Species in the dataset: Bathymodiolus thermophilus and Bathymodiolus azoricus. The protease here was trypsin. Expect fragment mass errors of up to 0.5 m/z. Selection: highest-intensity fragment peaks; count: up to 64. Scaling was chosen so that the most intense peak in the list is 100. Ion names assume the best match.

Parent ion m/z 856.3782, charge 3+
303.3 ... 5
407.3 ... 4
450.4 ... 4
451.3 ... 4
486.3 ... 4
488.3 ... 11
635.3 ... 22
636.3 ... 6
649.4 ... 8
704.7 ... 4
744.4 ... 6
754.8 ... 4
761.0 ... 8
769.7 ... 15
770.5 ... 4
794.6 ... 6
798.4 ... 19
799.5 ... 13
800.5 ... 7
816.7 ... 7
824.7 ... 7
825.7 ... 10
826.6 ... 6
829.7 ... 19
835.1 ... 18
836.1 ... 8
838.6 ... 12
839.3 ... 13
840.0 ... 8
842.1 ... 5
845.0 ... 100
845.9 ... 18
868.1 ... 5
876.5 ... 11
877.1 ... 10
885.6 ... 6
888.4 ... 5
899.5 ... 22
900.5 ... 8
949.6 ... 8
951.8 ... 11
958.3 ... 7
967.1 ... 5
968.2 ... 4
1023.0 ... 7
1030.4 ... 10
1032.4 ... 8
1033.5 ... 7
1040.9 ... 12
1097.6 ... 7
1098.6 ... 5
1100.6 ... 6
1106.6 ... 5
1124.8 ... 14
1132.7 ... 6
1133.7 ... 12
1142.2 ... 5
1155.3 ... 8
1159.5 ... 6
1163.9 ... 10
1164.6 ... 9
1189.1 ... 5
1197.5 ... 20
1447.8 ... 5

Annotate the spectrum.
303.3  y2+
450.4  y7++
486.3  b4-NH3+
488.3  y4+
635.3  y5+
636.3  y5+ iso1
649.4  b5-NH3+
769.7  b13++
798.4  y6+
835.1  b14++
839.3  y14++
876.5  b15-H2O++
885.6  b15++
899.5  y7+
900.5  y7+ iso1
951.8  y16++
967.1  b16++
1030.4  y8+
1106.6  y18++
1159.5  y9+
1163.9  y19++
1164.6  a10+

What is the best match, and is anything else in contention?
QLNFYKPADDSEEMTYM(+15.99)NAQR 99%

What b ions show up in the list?
b13, b14, b15 and b16.

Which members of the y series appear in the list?
y2, y4, y5, y6, y7, y8, y9, y14, y16, y18 and y19.